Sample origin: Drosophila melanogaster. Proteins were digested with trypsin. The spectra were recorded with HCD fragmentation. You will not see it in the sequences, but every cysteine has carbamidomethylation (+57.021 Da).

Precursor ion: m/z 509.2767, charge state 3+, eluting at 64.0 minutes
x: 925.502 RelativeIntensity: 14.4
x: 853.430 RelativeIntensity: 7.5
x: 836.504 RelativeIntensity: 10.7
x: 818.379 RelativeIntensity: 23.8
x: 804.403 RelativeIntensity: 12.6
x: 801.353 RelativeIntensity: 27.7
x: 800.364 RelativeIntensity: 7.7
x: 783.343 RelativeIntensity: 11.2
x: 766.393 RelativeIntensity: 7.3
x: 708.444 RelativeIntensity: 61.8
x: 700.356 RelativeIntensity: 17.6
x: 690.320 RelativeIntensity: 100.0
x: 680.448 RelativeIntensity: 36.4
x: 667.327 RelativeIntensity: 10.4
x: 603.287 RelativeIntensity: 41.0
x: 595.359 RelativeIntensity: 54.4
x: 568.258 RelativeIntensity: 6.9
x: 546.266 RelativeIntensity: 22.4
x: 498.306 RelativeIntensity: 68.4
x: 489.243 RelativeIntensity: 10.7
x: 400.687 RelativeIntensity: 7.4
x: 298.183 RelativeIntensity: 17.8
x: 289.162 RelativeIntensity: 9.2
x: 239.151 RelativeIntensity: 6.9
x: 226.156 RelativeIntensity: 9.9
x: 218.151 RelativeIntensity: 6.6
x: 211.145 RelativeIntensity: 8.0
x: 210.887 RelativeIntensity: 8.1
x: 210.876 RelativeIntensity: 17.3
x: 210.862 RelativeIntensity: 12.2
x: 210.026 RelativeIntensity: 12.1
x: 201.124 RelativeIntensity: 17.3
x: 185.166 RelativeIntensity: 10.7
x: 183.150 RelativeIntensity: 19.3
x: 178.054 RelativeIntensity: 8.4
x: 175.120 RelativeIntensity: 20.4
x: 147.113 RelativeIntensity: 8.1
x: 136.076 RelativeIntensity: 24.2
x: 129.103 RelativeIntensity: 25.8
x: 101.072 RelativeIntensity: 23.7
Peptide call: VRLEPIQSGGGQER
Confidence in the match: 0.99
Mods: none; Molecular formula: C63H108N22O22; Matched intensity: 69%; Bonds covered: 8 of 13; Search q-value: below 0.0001; Protein: Cysteine desulfurase, mitochondrial (Nfs1, Q9VKD3)
Peak annotations:
101.072  immonium Q
175.120  y1
183.150  int PI-CO
211.145  int PI
239.151  b2-NH3
298.183  b5²⁺
400.687  y8-H2O²⁺
489.243  y4
498.306  b4
546.266  y5
595.359  b5
603.287  y6
680.448  a6
690.320  y7
708.444  b6
800.364  y8-H2O
801.353  y8-NH3
818.379  y8
836.504  b7